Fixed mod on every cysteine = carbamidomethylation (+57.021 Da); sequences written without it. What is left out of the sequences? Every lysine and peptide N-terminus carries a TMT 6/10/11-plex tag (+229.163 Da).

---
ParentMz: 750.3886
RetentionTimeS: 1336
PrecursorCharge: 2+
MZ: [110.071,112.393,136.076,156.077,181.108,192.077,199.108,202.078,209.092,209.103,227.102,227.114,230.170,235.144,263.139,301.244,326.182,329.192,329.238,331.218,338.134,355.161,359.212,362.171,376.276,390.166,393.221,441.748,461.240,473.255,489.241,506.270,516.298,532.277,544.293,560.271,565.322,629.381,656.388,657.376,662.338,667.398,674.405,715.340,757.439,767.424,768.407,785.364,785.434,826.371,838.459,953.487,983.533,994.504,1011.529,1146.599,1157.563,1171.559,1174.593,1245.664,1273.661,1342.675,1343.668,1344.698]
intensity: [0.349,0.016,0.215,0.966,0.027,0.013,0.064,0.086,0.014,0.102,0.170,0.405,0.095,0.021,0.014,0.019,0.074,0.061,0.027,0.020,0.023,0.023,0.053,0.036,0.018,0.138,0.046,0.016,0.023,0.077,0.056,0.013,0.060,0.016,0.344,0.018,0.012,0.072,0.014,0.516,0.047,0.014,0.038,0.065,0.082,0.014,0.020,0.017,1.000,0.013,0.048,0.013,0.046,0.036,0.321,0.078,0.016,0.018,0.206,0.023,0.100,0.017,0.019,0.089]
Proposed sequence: ENAIQPEYVAH, 99%
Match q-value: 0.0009
Observed mass: 1498.763 Da
Specificity: one end was not made by the enzyme
Order not shown by the fragments: P6-E7
Peak annotations: y1 = 156.077, y2 = 227.114, y3 = 326.182, y4 = 489.241, y6 = 715.340, b1 = 359.212, b2 = 473.255, b3 = 544.293, b4 = 657.376, b5 = 785.434, b7 = 1011.529, b8 = 1174.593, b9 = 1273.661, b10 = 1344.698, y2-H2O = 209.103, y7-NH3 = 826.371, b5-H2O = 767.424, b5-NH3 = 768.407, b7-NH3 = 994.504, b8-NH3 = 1157.563, a1 = 331.218, a3 = 516.298, a4 = 629.381, a5 = 757.439, a7 = 983.533, a8 = 1146.599, a9 = 1245.664, internal-PE-CO = 199.108, internal-PE-H2O = 209.092, internal-PE = 227.102, internal-YV-CO = 235.144, internal-YV = 263.139, internal-QPE = 355.161, internal-PEY = 390.166, internal-PEYVA = 560.271, imm. H = 110.071, imm. Y = 136.076, intact tag = 230.170

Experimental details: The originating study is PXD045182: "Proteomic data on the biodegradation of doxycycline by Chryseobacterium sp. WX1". Material from Chryseobacterium sp. P567 was analysed. The sample: strain: WX1; material: cells; time: 24 h; medium: doxycycline degradation medium. The digesting enzyme was trypsin. Fragmentation: HCD; instrument: Orbitrap Exploris 480.